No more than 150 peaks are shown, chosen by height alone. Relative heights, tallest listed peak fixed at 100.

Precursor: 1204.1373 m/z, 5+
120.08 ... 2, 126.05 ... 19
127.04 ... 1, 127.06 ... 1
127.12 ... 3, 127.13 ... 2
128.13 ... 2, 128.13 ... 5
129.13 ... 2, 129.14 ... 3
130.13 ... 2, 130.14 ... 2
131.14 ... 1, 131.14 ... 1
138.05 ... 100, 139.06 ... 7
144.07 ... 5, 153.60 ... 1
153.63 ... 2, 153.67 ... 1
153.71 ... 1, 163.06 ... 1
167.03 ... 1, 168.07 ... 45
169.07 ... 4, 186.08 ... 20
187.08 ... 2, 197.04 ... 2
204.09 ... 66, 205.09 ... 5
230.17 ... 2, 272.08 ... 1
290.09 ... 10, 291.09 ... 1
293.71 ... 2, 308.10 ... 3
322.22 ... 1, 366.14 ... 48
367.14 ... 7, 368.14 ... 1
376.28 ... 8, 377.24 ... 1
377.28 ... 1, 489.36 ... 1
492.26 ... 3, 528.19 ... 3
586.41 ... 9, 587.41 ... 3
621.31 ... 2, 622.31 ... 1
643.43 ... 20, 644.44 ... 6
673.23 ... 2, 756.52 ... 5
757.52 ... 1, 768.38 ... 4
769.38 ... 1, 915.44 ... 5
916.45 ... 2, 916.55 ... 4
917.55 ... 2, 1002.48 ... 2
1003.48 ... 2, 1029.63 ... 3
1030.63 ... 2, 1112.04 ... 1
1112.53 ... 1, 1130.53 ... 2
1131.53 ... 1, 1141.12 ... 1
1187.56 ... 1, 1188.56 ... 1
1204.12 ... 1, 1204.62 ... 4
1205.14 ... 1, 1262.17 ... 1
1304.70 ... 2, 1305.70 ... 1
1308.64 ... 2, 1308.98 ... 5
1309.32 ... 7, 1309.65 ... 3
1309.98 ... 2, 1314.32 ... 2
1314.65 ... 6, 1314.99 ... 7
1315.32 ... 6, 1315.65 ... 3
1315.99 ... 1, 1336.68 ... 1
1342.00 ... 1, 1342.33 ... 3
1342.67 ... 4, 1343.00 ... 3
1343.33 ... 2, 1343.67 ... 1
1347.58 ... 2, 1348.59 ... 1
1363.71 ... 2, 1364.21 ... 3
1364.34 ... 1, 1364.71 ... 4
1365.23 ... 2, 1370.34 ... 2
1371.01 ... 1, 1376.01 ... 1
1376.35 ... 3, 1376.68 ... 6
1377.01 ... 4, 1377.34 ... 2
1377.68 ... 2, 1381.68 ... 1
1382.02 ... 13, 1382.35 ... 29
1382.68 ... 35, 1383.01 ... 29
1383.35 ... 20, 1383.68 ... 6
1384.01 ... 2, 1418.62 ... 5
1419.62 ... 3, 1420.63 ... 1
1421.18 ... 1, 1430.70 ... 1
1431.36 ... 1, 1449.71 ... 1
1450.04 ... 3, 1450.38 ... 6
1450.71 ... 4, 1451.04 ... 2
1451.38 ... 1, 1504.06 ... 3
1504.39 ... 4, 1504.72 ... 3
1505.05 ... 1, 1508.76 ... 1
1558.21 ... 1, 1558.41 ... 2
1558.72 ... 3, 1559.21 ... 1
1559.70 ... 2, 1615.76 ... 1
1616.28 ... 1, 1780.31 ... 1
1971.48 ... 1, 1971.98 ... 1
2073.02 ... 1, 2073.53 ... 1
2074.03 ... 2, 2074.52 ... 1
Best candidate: (tmt)-FDEFFSQGC(cam)APGYEK(tmt)N(HexNAc4Hex4NeuGc2)STLC(cam)DLC(cam)IGPLK(tmt) picked at isotope +1, probability 0.90
Mods: a TMT 6/10/11-plex tag on the N-terminus, carbamidomethylation on C9, a TMT 6/10/11-plex tag on K15, an N-glycan of composition HexNAc4Hex4NeuGc2 on N16, carbamidomethylation on C20, carbamidomethylation on C23 and a TMT 6/10/11-plex tag on K28
Chemical formula: C245[13C]12H399N44[15N]3O110S3
Intensity explained: 77%
Order taken from the database: P11-L19, C20-D21
What each peak is: F immonium = 120.08; reporter ion = 127.12; reporter ion = 127.13; reporter ion = 128.13; reporter ion = 128.13; reporter ion = 129.13; reporter ion = 129.14; reporter ion = 130.13; reporter ion = 130.14; reporter ion = 131.14; reporter ion = 131.14; ox HexNAc fragment = 138.05; ox HexNAc fragment 13C = 139.06; ox HexNAc fragment = 144.07; ox HexNAc-2H2O = 168.07; ox HexNAc-2H2O 13C = 169.07; ox HexNAc-H2O = 186.08; ox HexNAc-H2O 13C = 187.08; ox HexNAc = 204.09; ox HexNAc 13C = 205.09; intact tag = 230.17; ox NeuGc-H2O = 290.09; ox NeuGc-H2O 13C = 291.09; y3++ = 293.71; ox NeuGc = 308.10; y4++ = 322.22; ox HexHexNAc = 366.14; ox HexHexNAc 13C = 367.14; ox HexHexNAc 13C2 = 368.14; y1 = 376.28; b1 = 377.24; y1 13C = 377.28; y2 = 489.36; b2 = 492.26; ox Hex2HexNAc = 528.19; y3 = 586.41; y3 13C = 587.41; b3 = 621.31; b3 13C = 622.31; y4 = 643.43; y4 13C = 644.44; y5 = 756.52; y5 13C = 757.52; b4 = 768.38; b4 13C = 769.38; b5 = 915.44; y6 = 916.55; y6 13C = 917.55; b6 = 1002.48; b6 13C = 1003.48; y7 = 1029.63; y7 13C = 1030.63; b7 = 1130.53; b7 13C = 1131.53; b8 = 1187.56; b8 13C = 1188.56; y18++ = 1262.17; y9 = 1304.70; y9 13C = 1305.70; Y0+++ = 1314.32; Y0+++ 13C = 1314.65; Y0+++ 13C2 = 1314.99; Y0+++ 13C3 = 1315.32; b9 = 1347.58; b9 13C = 1348.59; Y1+++ = 1382.02; Y1+++ 13C = 1382.35; Y1+++ 13C2 = 1382.68; Y1+++ 13C3 = 1383.01; b10 = 1418.62; b10 13C = 1419.62; b10 13C2 = 1420.63; Y2+++ = 1449.71; Y2+++ 13C = 1450.04; Y2+++ 13C2 = 1450.38; Y2+++ 13C3 = 1450.71

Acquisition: Sample origin: Mus musculus. The sample: strain: C57BL/6N; sex: male and female mixed in TMT set. Protein cleavage by trypsin. Acquired on Orbitrap Exploris 240 with HCD.